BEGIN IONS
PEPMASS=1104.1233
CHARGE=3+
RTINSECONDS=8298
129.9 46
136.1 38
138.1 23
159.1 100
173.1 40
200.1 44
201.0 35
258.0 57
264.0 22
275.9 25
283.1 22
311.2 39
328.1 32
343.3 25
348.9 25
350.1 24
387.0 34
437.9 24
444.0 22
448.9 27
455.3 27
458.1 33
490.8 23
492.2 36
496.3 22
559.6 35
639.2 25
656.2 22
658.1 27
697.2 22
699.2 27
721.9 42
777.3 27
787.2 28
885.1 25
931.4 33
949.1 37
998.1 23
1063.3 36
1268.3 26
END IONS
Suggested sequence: AQQYYFDAAEAEAWMSEQELYM(ox)M(ox)SEEK
Est. probability: 0.85
PTMs: oxidation on M22 and oxidation on M23 | Molecular formula: C144H204N32O52S3 | Explained intensity: 26% | Source protein: Spectrin beta chain, non-erythrocytic 1 (SPTBN1, Q01082) | Protein's organism: Homo sapiens | Measured neutral mass: 3309.348 Da | Residues whose order the peaks leave open: A1-Q2, Y4-L20, Y21-M22, S24-E25, E26-K27
Annotated peaks: imm. Y 136.1 | imm. W 159.1 | b2 200.1 | y2 275.9 | b3 328.1 | y4 492.2 | y5 639.2 | y7 949.1

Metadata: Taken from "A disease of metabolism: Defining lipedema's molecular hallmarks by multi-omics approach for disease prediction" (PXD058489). The sample originates from Homo sapiens. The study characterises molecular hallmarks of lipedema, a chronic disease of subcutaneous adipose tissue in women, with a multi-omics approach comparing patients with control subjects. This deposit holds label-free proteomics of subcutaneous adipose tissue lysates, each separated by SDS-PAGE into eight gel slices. Sample details: run type: fraction series; material: subcutaneous adipose tissue; fraction: gel slice 1. Protease used: trypsin. The spectra were recorded on Orbitrap Fusion Lumos. Low-resolution MS/MS; allow 0.5 m/z on fragment masses.